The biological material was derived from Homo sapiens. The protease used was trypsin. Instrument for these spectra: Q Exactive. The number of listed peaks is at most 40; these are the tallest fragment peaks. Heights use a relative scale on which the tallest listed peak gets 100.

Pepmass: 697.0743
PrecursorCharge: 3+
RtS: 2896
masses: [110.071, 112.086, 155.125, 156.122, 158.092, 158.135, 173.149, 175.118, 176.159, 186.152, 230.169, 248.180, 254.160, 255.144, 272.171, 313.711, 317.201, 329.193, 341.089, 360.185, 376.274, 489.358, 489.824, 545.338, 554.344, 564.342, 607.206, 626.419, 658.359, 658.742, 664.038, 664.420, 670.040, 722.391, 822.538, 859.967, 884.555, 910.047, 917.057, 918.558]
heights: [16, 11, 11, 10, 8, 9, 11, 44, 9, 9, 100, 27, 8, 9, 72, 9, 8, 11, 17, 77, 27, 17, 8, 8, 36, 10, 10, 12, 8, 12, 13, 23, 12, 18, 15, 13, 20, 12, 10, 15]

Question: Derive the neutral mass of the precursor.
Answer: First m/z − 1.00728, then × 3: 2088.201 Da.

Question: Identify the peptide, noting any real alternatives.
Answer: (tmt)-LK(tmt)S(ph)DERPVHIK(tmt) - 99%

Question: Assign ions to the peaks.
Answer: {"imm(H)": 110.071, "imm(R-NH3)": 112.086, "intact tag": 230.169, "y3++": 313.711, "y1": 376.274, "y2": 489.358, "y6++": 489.824, "y7-H2O++": 545.338, "y7++": 554.344, "y3": 626.419, "precursor-H3PO4+++": 664.420, "y5": 822.538, "b4-H3PO4": 884.555}